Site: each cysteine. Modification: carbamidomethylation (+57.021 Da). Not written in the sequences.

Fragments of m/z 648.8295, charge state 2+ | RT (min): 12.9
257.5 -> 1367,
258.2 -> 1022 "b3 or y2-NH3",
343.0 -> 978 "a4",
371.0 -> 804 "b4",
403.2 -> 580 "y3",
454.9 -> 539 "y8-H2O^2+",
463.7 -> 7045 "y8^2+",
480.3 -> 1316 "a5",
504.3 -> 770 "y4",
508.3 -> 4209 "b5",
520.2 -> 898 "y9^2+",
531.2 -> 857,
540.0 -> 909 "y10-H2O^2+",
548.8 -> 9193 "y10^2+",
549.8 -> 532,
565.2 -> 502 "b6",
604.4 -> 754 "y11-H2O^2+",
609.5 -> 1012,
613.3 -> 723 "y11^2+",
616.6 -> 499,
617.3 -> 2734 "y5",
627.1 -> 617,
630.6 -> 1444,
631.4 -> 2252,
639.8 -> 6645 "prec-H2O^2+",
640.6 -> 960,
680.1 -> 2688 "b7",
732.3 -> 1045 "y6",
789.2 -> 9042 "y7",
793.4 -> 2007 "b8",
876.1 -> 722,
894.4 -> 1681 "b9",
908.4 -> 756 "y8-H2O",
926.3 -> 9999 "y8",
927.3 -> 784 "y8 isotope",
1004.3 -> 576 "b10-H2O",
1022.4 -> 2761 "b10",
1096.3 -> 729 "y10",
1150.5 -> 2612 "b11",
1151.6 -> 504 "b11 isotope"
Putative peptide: AEGIHGDLTQQK (near certain)
PTMs: none
Chemical formula: C54H89N17O20
Theoretical neutral mass: 1295.6470 Da
Mass error: -2.0 ppm
Matched intensity: 88%
Species: Trichococcus patagoniensis

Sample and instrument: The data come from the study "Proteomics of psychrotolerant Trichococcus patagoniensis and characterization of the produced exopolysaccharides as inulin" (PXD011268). The sample analysed here came from Trichococcus patagoniensis. The sample: strain: DSM 18806T; material: cells; treatment: growth at 30 °C; extract: French press lysate, in-gel tryptic digest; fraction: gel slice b. The proteins underwent trypsin digestion. Data were collected with CID fragmentation on LTQ Orbitrap. The fragment scans are low resolution (about ±0.5 m/z).